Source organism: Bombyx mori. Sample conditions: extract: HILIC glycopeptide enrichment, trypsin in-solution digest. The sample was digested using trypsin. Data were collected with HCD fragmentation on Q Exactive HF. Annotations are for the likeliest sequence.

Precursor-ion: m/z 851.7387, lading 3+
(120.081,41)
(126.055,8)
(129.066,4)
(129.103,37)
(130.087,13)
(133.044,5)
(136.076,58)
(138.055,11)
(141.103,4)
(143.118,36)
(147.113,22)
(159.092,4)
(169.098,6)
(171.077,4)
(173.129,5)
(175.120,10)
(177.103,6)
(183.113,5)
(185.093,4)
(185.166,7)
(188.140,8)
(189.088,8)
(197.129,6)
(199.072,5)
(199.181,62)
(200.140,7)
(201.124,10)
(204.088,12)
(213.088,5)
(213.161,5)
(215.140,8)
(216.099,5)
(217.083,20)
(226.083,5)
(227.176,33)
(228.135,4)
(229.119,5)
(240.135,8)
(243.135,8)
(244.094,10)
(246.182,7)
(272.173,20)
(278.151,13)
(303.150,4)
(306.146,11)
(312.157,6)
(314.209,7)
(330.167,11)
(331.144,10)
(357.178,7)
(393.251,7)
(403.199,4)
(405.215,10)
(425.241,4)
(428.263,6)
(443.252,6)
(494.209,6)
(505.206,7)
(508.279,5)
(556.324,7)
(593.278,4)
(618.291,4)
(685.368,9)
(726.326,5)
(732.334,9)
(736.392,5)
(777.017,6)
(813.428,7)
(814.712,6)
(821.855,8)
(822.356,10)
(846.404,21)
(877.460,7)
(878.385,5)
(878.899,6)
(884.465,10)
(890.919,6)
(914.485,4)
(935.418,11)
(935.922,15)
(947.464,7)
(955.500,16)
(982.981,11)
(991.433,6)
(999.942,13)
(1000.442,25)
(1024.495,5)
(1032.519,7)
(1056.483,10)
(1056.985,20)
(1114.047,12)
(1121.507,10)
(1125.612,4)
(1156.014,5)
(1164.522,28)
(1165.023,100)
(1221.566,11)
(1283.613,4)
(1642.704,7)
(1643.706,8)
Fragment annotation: 147.113 y1; 246.182 y2; 393.251 y3; 197.129 y3²⁺; 508.279 y4; 736.392 y6; 227.176 b2; 314.209 b3; 443.252 b4; 129.103 y1-H2O; 130.087 y1-NH3; 425.241 b4-H2O; 199.181 a2; 312.157 int. LSE-H2O; 330.167 int. LSE; 357.178 int. LEN; 120.081 F immonium; 133.044 C(cam) immonium
Match: ILSELENIDDEC[+57.0215]EEKDIDFVK 0.99
PTMs: carbamidomethylation on C12
Calculated monoisotopic mass: 2552.1840 Da
Precursor mass error: +4.0 ppm
Cleavages seen: 8 of 20
Order not shown by the fragments: L5-K15, D16-I17